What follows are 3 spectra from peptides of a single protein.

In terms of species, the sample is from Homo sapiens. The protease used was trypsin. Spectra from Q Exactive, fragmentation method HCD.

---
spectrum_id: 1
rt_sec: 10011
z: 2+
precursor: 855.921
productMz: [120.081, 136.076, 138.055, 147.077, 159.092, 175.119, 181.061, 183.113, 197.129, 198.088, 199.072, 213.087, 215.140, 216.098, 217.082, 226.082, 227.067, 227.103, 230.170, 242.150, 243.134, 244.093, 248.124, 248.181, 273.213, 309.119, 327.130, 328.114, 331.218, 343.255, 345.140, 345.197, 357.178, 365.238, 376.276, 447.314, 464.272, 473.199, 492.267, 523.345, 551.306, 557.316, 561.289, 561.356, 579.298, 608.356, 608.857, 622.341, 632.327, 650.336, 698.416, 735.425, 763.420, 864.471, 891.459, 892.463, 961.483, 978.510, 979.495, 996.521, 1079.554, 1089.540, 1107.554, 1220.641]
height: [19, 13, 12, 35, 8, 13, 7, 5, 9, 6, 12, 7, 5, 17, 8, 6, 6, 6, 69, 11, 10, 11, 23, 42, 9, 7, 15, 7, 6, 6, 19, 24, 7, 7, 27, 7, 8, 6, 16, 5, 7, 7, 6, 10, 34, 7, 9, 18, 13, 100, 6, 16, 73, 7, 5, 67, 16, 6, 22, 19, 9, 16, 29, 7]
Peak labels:
147.08  y1
248.12  y2
345.20  b1
492.27  b2
579.30  b3
650.34  b4
763.42  b5
892.46  b6
979.50  b7
1107.55  b8
1220.64  b9
345.14  y3-H2O
473.20  y4-H2O
561.29  b3-H2O
632.33  b4-H2O
961.48  b7-H2O
1089.54  b8-H2O
464.27  a2
551.31  a3
622.34  a4
735.43  a5
864.47  a6
1079.55  a8
198.09  SQ-H2O internal
199.07  ES-H2O internal
215.14  LE-CO internal
216.10  SQ internal
217.08  ES internal
242.15  QL internal
243.13  LE internal
244.09  QD internal
357.18  LQD internal
120.08  F immonium
230.17  intact tag
Possible peptides:
1) [TMT6plex]-DFSALESQLQDTQ: 99%

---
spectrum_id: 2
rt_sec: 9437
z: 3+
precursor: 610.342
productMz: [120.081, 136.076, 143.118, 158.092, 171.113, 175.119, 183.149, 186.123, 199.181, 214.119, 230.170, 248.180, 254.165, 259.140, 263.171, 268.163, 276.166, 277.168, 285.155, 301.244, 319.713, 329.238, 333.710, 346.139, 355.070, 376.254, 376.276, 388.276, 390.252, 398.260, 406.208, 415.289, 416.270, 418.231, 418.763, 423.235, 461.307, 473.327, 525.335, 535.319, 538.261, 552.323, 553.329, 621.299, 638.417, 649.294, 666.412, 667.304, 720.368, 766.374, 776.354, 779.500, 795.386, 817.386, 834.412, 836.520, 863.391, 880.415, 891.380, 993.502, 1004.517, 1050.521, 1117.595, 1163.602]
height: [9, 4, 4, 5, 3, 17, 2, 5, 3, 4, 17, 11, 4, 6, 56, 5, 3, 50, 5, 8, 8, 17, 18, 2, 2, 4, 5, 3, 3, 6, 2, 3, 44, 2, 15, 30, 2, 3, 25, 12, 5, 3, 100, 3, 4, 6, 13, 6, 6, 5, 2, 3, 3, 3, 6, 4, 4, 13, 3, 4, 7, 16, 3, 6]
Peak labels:
175.12  y1
276.17  y2
423.24  y3
538.26  y4
667.30  y5
766.37  y6
880.42  y7
993.50  y8
1050.52  y9
1163.60  y10
329.24  b1
416.27  b2
553.33  b3
277.17  b3++
666.41  b4
333.71  b4++
779.50  b5
390.25  b5++
836.52  b6
418.76  b6++
158.09  y1-NH3
259.14  y2-NH3
406.21  y3-NH3
649.29  y5-H2O
863.39  y7-NH3
398.26  b2-H2O
535.32  b3-H2O
268.16  b3-H2O++
301.24  a1
388.28  a2
525.34  a3
638.42  a4
143.12  LG-CO internal
171.11  LG internal
186.12  NV-CO internal
214.12  NV internal
285.16  GIN internal
120.08  F immonium
230.17  intact tag
Possible peptides:
1) [TMT6plex]-VSHLLGINVT[Formyl]DFTR: 90%

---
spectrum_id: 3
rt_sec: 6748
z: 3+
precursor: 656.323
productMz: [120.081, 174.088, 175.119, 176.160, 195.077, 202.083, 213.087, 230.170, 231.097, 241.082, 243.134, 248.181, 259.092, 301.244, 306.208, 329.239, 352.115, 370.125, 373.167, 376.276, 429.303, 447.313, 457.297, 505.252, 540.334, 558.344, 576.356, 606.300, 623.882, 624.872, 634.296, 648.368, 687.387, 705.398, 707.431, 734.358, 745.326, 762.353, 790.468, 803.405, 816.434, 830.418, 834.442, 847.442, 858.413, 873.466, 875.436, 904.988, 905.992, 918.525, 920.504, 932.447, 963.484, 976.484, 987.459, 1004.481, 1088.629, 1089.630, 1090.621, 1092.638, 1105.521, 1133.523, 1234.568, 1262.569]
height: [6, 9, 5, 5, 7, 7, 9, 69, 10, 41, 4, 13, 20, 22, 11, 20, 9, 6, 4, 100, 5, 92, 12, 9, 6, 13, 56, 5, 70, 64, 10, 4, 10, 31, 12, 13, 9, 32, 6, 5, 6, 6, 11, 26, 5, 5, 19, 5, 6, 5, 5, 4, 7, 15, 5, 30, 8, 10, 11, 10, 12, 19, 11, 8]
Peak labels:
376.28  y1
447.31  y2
576.36  y3
705.40  y4
834.44  y5
963.48  y6
202.08  b2
505.25  b4
634.30  b5
762.35  b6
875.44  b7
1004.48  b8
1133.52  b9
1262.57  b10
429.30  y2-H2O
558.34  y3-H2O
687.39  y4-H2O
816.43  y5-H2O
745.33  b6-NH3
373.17  b6-NH3++
858.41  b7-NH3
987.46  b8-NH3
174.09  a2
606.30  a5
734.36  a6
847.44  a7
976.48  a8
1105.52  a9
1234.57  a10
231.10  EE-CO internal
241.08  EE-H2O internal
243.13  LE internal
259.09  EE internal
120.08  F immonium
230.17  intact tag
Possible peptides:
1) NSFREQLEEEEEAK[TMT6plex]: 99%

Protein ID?
Myosin-9 (MYH9, P35579).